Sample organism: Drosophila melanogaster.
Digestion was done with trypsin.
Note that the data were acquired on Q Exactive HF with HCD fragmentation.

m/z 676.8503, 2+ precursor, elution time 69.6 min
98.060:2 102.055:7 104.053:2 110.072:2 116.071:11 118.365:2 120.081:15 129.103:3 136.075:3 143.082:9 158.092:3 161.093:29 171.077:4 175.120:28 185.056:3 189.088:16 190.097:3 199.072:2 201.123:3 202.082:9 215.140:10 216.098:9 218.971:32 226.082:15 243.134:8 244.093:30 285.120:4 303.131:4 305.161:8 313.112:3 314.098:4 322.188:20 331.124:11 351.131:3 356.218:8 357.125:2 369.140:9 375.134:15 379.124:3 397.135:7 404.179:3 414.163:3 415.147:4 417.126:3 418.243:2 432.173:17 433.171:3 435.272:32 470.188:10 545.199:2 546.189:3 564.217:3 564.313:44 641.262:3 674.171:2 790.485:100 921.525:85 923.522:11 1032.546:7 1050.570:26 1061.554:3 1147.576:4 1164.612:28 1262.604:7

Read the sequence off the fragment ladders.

The precursor sits at m/z 676.8503 with charge 2+, so the neutral mass is 1351.686 Da.

Reading the y ions from the C-terminus, with water plus a proton (19.018) as the start:
y1 175.120: +156.102 = R
y2 322.188: +147.068 = F
y3 435.272: +113.084 = L/I
y4 564.313: +129.041 = E
y6 790.485: +226.172 = perhaps L/I + L/I
y7 921.525: +131.040 = M
y8 1050.570: +129.045 = E
y9 1164.612: +114.042 = N
The gap from the last y ion to the whole peptide (MH+) is 188.08, which corresponds to a gap, perhaps G + M, or S + T

With a proton (1.007) as the starting point, the b ladder from the N-terminus reads:
b2 189.088: +188.081 = a gap, perhaps G + M, or S + T
b3 303.131: +114.043 = N
b4 432.173: +129.042 = E

From these steps alone: [188.081 Da]NEM[226.172 Da]ELFR. Each L may be isoleucine.

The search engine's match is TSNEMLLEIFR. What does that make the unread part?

Gap 188.081 -> TS (188.080)
Gap 226.172 -> LL (226.168)
Its calculated mass is 1351.681 Da, and the precursor gives 1351.686.

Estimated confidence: very strong
Peak assignments: y6 = 790.485; y7 = 921.525; y4 = 564.313; y3 = 435.272; int NE = 244.093; a2 = 161.093; y1 = 175.120; y9 = 1164.612; y8 = 1050.570; y2 = 322.188; b4 = 432.173; b2 = 189.088; F immonium = 120.081; int NE-H2O = 226.082; int NEM = 375.134; int SNE = 331.124; int LE-CO = 215.140; int NE-CO = 216.098; int SN = 202.082; y2-NH3 = 305.161; int LE = 243.134; int LLE = 356.218; E immonium = 102.055; b2-H2O = 171.077; b3 = 303.131; b4-NH3 = 415.147; b3-H2O = 285.120; y9-NH3 = 1147.576; b4-H2O = 414.163; b5-NH3 = 546.189; a4 = 404.179; y1-NH3 = 158.092; M immonium = 104.053; y3-NH3 = 418.243; b5-H2O = 545.199; int NEM-H2O = 357.125